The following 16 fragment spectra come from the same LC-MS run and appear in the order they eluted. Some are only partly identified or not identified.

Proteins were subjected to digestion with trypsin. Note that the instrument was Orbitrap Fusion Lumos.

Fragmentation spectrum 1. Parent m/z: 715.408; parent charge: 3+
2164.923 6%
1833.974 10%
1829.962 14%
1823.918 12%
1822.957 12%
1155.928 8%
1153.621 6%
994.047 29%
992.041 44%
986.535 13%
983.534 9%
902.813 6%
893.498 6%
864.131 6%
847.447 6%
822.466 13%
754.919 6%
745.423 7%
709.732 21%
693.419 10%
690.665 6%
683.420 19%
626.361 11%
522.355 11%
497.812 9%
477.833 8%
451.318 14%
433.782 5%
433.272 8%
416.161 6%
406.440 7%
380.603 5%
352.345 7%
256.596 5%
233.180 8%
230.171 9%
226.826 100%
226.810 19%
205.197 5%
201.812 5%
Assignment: [+304.2071]-K[+304.2071]Q[+0.9840]QEQAEGNAK[+304.2071], probability 95%; else [+304.2071]-K[+304.2071]QQ[+0.9840]EQAEGNAK[+304.2071], probability 5%
The doubt is over which residue is modified.
Marked peaks (best match):
ion	m/z
b2^2	433.782
y1	451.318
b3^2	497.812
y2	522.355
b5^2	626.361
y4	693.419
p-NH3^3	709.732
b8^2	754.919
y5	822.466
b10^2	847.447
y6	893.498

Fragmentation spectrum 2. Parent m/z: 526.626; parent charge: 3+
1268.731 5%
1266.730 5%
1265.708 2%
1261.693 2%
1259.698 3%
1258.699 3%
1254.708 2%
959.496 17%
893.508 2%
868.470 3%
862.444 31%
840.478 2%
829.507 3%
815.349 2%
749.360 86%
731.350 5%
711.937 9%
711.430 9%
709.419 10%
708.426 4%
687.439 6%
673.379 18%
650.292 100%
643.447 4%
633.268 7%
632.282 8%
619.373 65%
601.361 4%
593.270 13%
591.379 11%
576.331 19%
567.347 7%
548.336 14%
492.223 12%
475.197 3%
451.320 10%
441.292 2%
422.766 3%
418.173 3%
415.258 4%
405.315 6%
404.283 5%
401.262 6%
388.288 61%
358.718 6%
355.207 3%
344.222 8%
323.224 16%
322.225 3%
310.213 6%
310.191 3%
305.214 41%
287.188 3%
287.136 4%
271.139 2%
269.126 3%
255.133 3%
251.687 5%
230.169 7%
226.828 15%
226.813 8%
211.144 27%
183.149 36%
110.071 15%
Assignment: ADK[+304.2071]PLVGTGMER, probability 99%
Marked peaks:
ion	m/z
PL-CO internal	183.149
PL internal	211.144
y2-NH3	287.136
tag ion	305.214
b3^2	310.191
PLV internal	310.213
b4^2	358.718
b5^2	415.258
y3-NH3	418.173
y4-NH3	475.197
y4	492.223
DK[+304.2071] internal	548.336
a3	591.379
y5	593.270
b3-H2O	601.361
b3	619.373
y6-H2O	632.282
y6-NH3	633.268
K[+304.2071]PL internal	643.447
y6	650.292
y7-H2O	731.350
y7	749.360
b5	829.507
y8	862.444
y9	959.496

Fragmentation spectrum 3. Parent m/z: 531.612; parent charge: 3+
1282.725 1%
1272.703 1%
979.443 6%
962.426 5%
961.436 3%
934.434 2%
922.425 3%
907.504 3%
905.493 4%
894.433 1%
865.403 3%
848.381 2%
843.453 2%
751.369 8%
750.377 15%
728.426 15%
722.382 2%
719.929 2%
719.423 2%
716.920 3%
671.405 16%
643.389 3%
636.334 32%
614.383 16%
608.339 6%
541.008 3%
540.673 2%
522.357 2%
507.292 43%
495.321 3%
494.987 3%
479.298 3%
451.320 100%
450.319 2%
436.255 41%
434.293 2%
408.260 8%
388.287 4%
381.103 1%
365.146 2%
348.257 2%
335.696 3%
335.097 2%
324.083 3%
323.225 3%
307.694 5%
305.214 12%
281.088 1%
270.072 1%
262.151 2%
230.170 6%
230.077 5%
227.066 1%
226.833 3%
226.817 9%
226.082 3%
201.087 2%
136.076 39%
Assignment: [+304.2071]-MAENN[+0.9840]GGYK[+304.2071], probability 99%
Marked peaks:
ion	m/z
imm. Y	136.076
AE internal	201.087
NN[+0.9840] internal	230.077
tag ion	305.214
y2^2	307.694
a1	408.260
y1-NH3	434.293
b1	436.255
y1	451.320
a2	479.298
b2	507.292
a3	608.339
y2	614.383
b3	636.334
y3	671.405
a4	722.382
y4	728.426
b4	750.377
y5	843.453
b5-NH3	848.381
b5	865.403
a6	894.433
b6	922.425
b7-H2O	961.436
b7-NH3	962.426
b7	979.443

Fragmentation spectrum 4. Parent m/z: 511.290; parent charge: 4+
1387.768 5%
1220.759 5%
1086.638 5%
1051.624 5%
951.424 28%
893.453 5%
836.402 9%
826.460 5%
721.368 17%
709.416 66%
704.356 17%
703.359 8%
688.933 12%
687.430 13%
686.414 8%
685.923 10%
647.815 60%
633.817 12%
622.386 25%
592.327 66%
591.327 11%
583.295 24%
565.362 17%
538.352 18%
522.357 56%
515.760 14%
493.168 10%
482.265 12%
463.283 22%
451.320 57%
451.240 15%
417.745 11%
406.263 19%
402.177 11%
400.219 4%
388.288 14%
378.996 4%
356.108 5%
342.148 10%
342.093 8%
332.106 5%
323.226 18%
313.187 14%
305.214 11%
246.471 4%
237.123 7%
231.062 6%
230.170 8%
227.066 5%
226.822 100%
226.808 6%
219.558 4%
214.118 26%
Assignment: TYHK[+304.2071]ESDELIAK[+304.2071], probability 99%
Marked peaks:
ion	m/z
a2	237.123
tag ion	305.214
b3	402.177
b4^2	417.745
y1	451.320
b5^2	482.265
y2	522.357
b7^2	583.295
b8^2	647.815
b9^2	704.356

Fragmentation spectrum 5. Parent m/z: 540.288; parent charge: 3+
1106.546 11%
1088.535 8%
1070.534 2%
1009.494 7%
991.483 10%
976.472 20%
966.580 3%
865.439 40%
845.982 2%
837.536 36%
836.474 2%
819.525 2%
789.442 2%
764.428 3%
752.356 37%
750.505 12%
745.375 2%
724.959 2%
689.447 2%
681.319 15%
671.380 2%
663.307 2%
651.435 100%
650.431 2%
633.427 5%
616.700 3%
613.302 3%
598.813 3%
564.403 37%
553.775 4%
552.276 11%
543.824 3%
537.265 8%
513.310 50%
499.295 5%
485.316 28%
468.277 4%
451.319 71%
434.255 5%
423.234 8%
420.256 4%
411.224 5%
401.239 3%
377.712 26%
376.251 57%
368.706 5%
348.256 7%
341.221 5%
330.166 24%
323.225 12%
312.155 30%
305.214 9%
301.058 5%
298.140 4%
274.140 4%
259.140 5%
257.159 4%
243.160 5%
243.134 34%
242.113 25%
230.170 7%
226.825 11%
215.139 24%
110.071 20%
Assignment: [+304.2071]-AHP[+15.9949]QLAEEFTR, probability 60%; else other, probability 40%
Marked peaks:
ion	m/z
imm. H	110.071
P[+15.9949]Q internal	242.113
b2^2	257.159
y2-NH3	259.140
tag ion	305.214
a1	348.256
b4-H2O^2	368.706
b1	376.251
b4^2	377.712
y3	423.234
b5^2	434.255
a2	485.316
b2	513.310
y4	552.276
y9^2	553.775
b8^2	598.813
y10-H2O^2	613.302
y5-H2O	663.307
y5	681.319
y6	752.356
y7	865.439
y8-NH3	976.472
y9-H2O	1088.535
y9	1106.546

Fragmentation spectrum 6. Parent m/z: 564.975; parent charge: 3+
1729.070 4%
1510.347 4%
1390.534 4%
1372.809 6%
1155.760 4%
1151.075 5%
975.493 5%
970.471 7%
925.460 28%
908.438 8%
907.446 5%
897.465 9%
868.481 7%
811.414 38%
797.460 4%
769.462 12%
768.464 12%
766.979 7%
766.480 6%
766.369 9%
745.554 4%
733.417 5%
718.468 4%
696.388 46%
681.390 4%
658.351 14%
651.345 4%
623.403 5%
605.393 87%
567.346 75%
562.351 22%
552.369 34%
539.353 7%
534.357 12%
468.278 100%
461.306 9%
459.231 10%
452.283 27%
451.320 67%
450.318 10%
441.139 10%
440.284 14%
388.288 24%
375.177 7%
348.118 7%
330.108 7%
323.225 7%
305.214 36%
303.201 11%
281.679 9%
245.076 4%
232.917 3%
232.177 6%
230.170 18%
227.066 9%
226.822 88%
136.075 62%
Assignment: unknown

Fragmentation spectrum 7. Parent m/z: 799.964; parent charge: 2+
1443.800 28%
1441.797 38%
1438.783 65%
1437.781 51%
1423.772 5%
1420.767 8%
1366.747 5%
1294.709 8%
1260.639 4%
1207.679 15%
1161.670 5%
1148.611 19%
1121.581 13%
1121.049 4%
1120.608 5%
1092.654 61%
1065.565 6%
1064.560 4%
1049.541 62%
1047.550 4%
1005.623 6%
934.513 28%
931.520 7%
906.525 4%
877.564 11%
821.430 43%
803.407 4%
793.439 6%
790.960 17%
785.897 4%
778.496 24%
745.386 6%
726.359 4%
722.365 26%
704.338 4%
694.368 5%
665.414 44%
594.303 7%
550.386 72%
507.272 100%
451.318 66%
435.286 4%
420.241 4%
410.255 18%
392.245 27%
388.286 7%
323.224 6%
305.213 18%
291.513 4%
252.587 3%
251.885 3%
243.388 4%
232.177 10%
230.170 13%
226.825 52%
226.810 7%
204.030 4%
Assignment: [+304.2071]-SN[+0.9840]SQVIDVK[+304.2071], probability 99%
Marked peaks:
ion	m/z
tag ion	305.213
b1	392.245
y1	451.318
b2	507.272
y2	550.386
b3	594.303
y3	665.414
a4	694.368
b4	722.365
y4	778.496
p-H2O^2	790.960
a5	793.439
b5	821.430
y5	877.564
b6	934.513
y6	1005.623
b7	1049.541
y7	1092.654
a8	1120.608
b8	1148.611
y8	1207.679

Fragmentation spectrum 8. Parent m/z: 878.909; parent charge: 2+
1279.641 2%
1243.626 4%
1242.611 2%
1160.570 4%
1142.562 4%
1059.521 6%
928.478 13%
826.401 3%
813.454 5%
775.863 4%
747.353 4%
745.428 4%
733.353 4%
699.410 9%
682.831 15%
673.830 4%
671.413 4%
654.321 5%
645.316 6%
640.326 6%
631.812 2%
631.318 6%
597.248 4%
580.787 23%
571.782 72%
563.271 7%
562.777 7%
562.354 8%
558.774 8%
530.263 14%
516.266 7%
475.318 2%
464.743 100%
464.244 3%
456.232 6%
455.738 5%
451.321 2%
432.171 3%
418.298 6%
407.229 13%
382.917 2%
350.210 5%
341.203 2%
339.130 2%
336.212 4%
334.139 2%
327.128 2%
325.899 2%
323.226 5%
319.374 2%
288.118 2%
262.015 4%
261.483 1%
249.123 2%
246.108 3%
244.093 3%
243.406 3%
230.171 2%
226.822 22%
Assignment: [+304.2071]-LGSHNDMTFGEGTS, probability 99%
Marked peaks:
ion	m/z
GEG internal	244.093
y3-H2O	246.108
TF internal	249.123
EGT internal	288.118
FGE internal	334.139
b1	418.298
y5-H2O	432.171
b2	475.318
b7^2	530.263
b3	562.354
b8-H2O^2	571.782
b8^2	580.787
y6	597.248
b9-H2O^2	645.316
b9^2	654.321
a4	671.413
b10-H2O^2	673.830
b10^2	682.831
b4	699.410
b11^2	747.353
b12^2	775.863
b5	813.454
b6	928.478
b7	1059.521
b8-H2O	1142.562
b8	1160.570

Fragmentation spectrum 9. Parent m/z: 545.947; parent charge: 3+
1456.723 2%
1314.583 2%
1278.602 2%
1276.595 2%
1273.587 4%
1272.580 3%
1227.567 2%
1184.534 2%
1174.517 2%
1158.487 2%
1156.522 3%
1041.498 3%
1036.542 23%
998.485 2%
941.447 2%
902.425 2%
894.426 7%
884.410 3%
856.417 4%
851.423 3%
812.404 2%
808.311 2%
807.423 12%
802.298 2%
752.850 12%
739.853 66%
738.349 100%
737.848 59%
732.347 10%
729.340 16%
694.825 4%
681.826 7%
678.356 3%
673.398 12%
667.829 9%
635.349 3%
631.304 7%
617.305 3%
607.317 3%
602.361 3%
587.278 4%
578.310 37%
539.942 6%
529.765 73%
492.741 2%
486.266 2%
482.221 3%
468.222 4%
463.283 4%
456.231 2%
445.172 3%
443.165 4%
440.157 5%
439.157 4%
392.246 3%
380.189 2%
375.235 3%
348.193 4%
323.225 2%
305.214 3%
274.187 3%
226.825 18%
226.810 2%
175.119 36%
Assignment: [+304.2071]-SADFSEAVQTVR plus a sodium ion in place of a proton (+21.982 Da), site not determined, probability 90%
Marked peaks:
ion	m/z
y1	175.119
y2	274.187
tag ion	305.214
y3	375.235
b1	392.246
y8^2	456.231
b2	463.283
y4-NH3	486.266
y9^2	529.765
p-H2O^3	539.942
b3	578.310
y10^2	587.278
y5	602.361
y6	673.398
b5	812.404
y8-NH3	894.426
y9-NH3	1041.498
y10-NH3	1156.522
y11-NH3	1227.567

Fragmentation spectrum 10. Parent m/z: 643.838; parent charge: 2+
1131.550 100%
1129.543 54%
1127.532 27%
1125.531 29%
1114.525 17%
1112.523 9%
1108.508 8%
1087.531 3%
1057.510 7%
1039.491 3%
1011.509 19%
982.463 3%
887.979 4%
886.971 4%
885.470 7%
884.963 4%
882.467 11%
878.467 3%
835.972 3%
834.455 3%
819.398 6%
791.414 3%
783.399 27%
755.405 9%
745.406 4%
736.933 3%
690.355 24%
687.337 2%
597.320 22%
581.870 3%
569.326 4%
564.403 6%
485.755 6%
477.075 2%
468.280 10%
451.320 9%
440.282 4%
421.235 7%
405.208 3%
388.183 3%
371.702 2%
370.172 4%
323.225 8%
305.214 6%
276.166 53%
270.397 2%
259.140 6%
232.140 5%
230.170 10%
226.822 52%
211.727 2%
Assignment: [+304.2071]-YEWVQ[+0.9840]TR, probability 98%
Marked peaks:
ion	m/z
y2-NH3	259.140
y2	276.166
tag ion	305.214
y3-NH3	388.183
y3	405.208
a1	440.282
b1	468.280
a2	569.326
b2	597.320
y5	690.355
a3	755.405
b3	783.399
y6	819.398
b4	882.467
b5	1011.509

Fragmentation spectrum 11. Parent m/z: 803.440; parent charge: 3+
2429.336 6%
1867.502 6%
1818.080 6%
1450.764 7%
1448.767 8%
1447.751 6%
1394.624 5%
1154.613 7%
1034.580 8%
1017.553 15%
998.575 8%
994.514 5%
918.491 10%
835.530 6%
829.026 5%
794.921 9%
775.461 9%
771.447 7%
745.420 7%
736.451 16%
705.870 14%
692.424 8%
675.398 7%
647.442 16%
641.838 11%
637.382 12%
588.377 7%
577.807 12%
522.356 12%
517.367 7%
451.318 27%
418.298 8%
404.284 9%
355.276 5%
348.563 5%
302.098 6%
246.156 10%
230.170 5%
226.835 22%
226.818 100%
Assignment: [+304.2071]-VIN[+0.9840]GDNVHQQYVVDAK[+304.2071], probability 65%; else [+304.2071]-VINGDN[+0.9840]VHQQYVVDAK[+304.2071], probability 30%
The doubt is over which residue is modified.
Marked peaks (best match):
ion	m/z
b1	404.284
y1	451.318
b2	517.367
y2	522.356
b8^2	577.807
y3	637.382
b9^2	641.838
b10^2	705.870
y4	736.451
y5	835.530
b6	918.491
y15-NH3^2	994.514
y6	998.575
b7	1017.553
b8	1154.613

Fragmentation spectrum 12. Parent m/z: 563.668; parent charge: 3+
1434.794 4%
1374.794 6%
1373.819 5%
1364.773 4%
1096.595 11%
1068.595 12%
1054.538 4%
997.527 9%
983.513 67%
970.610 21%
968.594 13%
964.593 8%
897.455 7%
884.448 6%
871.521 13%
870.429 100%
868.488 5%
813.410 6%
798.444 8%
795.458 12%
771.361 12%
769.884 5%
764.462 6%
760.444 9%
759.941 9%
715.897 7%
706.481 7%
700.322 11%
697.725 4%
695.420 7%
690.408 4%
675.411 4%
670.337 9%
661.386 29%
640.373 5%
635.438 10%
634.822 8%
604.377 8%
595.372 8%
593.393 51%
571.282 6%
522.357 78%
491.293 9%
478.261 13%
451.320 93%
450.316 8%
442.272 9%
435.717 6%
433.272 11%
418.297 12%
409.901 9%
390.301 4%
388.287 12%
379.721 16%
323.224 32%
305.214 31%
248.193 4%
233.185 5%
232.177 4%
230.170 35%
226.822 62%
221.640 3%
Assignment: VAEALRDDLLAAK[+304.2071], probability 99%
Marked peaks:
ion	m/z
tag ion	305.214
b8^2	435.717
y1	451.320
y2	522.357
y3	593.393
b6	640.373
y10^2	695.420
y4	706.481
y11^2	759.941
y11^2 M+1	760.444
y12^2	795.458
b8	870.429
b9	983.513
a10	1068.595
b10	1096.595

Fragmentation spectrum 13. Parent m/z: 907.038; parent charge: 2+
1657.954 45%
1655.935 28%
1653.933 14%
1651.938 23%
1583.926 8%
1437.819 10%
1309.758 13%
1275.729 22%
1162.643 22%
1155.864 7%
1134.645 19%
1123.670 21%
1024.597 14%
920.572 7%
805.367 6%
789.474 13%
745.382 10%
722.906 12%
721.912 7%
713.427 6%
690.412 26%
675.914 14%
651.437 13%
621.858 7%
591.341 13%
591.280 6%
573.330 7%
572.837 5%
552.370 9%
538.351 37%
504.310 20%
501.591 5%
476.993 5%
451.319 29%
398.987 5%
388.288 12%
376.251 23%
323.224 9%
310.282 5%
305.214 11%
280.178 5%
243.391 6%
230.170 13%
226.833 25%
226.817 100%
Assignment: [+304.2071]-AQSVVD[-18.0106]YLISK[+304.2071], probability 85%; else other, probability 15%
Marked peaks:
ion	m/z
tag ion	305.214
b1	376.251
y1	451.319
b2	504.310
y2	538.351
b3-H2O	573.330
b3	591.341
y3	651.437
b4	690.412
b5	789.474
y6	1024.597
y7	1123.670
a8	1134.645
b8	1162.643
b9	1275.729
y9	1309.758
y10	1437.819

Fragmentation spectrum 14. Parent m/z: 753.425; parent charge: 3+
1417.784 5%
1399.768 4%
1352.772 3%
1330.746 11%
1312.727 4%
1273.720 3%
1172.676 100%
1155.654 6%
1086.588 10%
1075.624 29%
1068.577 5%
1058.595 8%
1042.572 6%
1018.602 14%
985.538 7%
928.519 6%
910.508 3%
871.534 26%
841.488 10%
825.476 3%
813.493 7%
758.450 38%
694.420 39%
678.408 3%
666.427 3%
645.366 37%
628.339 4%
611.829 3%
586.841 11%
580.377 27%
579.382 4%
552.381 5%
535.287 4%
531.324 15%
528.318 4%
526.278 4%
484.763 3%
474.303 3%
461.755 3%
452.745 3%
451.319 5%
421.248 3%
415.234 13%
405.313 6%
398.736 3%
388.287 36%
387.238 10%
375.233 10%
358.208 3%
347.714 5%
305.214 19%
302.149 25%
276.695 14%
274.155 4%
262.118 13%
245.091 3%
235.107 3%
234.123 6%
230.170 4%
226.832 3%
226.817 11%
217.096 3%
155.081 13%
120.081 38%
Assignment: K[+304.2071]FNFSGTPGFLINGVSLR, probability 95%; else [+304.2071]-KFNFSGTPGFLINGVSLR, probability 5%
The doubt is over which residue is modified.
Marked peaks (best match):
ion	m/z
imm. F	120.081
PG internal	155.081
FS-H2O internal	217.096
FN-CO internal	234.123
FS internal	235.107
FN internal	262.118
PGF internal	302.149
tag ion	305.214
b3^2	347.714
y3-NH3	358.208
y3	375.233
a1	405.313
PGFL internal	415.234
b4^2	421.248
y4	474.303
b6-NH3^2	484.763
PGFLI internal	528.318
y5	531.324
b7-NH3^2	535.287
a2	552.381
b2	580.377
y11^2	586.841
b9-H2O^2	611.829
y6-NH3	628.339
y6	645.366
a3	666.427
b3	694.420
y7	758.450
a4	813.493
b4	841.488
y8	871.534
b5-H2O	910.508
b5	928.519
b6	985.538
y9	1018.602
b17^2	1042.572
y10-NH3	1058.595
b7-H2O	1068.577
y10	1075.624
b7	1086.588
y11-NH3	1155.654
y11	1172.676
y12	1273.720
y13-H2O	1312.727
y13	1330.746
y14-H2O	1399.768
y14	1417.784

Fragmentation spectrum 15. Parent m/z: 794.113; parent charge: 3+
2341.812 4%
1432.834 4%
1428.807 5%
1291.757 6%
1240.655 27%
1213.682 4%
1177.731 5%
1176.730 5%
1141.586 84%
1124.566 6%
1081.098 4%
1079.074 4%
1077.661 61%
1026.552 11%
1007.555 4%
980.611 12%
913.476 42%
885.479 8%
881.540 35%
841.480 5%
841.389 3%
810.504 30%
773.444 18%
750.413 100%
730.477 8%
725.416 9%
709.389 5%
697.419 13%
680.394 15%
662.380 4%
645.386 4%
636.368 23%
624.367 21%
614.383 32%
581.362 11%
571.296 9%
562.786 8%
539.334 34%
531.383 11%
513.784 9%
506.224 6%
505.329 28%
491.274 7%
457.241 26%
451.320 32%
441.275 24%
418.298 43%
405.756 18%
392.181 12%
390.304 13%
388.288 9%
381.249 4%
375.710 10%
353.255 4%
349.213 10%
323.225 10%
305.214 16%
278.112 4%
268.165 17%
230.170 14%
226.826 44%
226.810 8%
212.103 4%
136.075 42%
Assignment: [+304.2071]-VTMNYLDIPVALMYK[+304.2071] with an M+1 precursor, probability 99%
Marked peaks:
ion	m/z
imm. Y	136.075
PVA internal	268.165
tag ion	305.214
IPVA internal	381.249
YLD internal	392.181
y1	451.320
b2	505.329
NYLD internal	506.224
y2	614.383
b3	636.368
y10-NH3^2	725.416
b4	750.413
y4-NH3	841.480
a5	885.479
b5	913.476
b6	1026.552
b7-NH3	1124.566
b7	1141.586

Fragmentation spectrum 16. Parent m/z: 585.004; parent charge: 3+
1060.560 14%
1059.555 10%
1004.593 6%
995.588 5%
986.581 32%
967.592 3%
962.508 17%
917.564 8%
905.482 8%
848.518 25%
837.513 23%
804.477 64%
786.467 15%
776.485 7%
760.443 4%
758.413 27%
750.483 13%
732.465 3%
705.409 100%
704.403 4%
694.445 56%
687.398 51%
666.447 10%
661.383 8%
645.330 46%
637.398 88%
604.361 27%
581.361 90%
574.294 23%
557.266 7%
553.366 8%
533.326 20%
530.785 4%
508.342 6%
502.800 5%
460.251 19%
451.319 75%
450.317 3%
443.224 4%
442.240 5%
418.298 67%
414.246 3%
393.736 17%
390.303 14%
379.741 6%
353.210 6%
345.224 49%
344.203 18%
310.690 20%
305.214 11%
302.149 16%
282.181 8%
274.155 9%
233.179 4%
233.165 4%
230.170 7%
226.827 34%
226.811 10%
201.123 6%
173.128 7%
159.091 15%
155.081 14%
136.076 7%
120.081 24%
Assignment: [+304.2071]-LYLPGFLANN[+0.9840]GIR, probability 99%
Marked peaks:
ion	m/z
imm. F	120.081
imm. Y	136.076
PGF internal	302.149
tag ion	305.214
y3	345.224
a1	390.303
b1	418.298
y4-H2O	442.240
y4-NH3	443.224
y4	460.251
a2	553.366
y5-NH3	557.266
y5	574.294
b2	581.361
y6	645.330
a3	666.447
b3	694.445
y7	758.413
b5	848.518
y8	905.482
y9	962.508
a6	967.592
b6	995.588
y10	1059.555
y10 M+1	1060.560